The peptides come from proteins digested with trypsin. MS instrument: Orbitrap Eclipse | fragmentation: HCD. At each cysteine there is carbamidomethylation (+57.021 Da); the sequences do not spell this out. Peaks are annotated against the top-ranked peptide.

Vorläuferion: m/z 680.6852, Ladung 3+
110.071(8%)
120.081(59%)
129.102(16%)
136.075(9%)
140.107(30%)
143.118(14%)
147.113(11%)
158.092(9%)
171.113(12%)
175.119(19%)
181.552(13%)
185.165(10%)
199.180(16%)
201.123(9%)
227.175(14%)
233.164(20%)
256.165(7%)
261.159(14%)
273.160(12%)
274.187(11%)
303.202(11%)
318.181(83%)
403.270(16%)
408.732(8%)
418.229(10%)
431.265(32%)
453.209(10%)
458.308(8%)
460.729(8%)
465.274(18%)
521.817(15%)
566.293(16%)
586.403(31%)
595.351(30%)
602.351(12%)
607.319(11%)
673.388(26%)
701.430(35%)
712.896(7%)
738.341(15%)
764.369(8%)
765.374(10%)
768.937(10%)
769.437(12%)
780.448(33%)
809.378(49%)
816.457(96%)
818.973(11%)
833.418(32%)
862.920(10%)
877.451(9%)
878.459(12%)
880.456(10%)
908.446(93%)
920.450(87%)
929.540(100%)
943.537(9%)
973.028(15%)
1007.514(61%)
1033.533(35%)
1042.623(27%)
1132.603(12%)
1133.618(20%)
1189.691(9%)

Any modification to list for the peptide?
Yes, specifically propionylation on K15.

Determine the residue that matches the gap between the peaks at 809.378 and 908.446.
For a gap of 99.068, the match is valine (V), with residue mass 99.068.

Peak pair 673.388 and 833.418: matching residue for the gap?
Taking the difference yields 160.030, in agreement with cysteine (C) with carbamidomethylation, residue mass 160.031.

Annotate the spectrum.
immonium H (110.07); y1-18 (129.10); y1 (147.11); a2 (201.12); y3 (303.20); y4 (418.23); b4 (453.21); y8^2 (460.73); b5 (566.29); y5 (602.35); y6 (673.39); b7 (738.34); b8 (809.38); y7 (833.42); a9 (880.46); b9 (908.45); y8 (920.45); b10 (1007.51); y9 (1033.53); y10 (1132.60)

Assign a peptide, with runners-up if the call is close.
DLSHIGDAVVISCAK(+56.03)DGVK
Match probability: 90%

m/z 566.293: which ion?
Peak m/z 566.293 -> b5: the first 5 residues (DLSHI), charge 1+.

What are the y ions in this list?
y1, y3, y4, y5, y6, y7, y8, y9 and y10.

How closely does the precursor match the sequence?
The m/z calculates to 680.6859, so the error is -1.0 ppm.

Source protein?
Proliferating cell nuclear antigen (PCNA, P12004, Homo sapiens), residues 150 to 168.